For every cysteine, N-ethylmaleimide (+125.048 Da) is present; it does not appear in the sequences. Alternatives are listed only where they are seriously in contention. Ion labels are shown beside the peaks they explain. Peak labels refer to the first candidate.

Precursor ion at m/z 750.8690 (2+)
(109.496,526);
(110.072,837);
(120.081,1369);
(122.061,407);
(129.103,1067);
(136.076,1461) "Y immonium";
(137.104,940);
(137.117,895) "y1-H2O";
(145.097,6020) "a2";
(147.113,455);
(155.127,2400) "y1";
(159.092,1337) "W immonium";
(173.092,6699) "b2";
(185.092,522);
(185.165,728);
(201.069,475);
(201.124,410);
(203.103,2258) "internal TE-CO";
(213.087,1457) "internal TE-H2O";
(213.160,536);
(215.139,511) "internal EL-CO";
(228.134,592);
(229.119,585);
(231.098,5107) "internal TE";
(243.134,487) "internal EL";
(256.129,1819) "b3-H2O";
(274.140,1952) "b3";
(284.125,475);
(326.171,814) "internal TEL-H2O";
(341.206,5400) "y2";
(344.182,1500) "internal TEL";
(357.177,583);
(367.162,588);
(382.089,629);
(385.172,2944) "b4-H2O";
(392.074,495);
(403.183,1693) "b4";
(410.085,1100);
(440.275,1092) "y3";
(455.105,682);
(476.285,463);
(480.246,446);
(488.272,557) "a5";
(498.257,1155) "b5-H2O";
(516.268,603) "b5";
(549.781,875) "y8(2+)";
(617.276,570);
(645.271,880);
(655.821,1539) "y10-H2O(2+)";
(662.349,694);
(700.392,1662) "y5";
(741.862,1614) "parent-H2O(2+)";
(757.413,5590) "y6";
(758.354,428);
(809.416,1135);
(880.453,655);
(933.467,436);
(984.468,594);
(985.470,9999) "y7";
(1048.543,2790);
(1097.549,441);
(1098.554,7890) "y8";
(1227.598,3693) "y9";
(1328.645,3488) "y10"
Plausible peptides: {"TATELCGPYVWK(+8)": 0.99}
PTMs: a heavy SILAC label on K12 | Calculated mass: 1499.7210 Da | Intensity explained: 78% | Cleavages seen: 9 of 11 | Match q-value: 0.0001 | Observed mass: 1499.723 Da

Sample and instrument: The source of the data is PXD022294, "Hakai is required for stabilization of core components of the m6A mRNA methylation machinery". Source species: Drosophila melanogaster. Sample conditions: strain: S2R+; material: cells; silac mix: Hakai knockdown (heavy) vs lacZ control knockdown (light), forward. Proteolysis was carried out with trypsin. Acquired on Q Exactive Plus with HCD.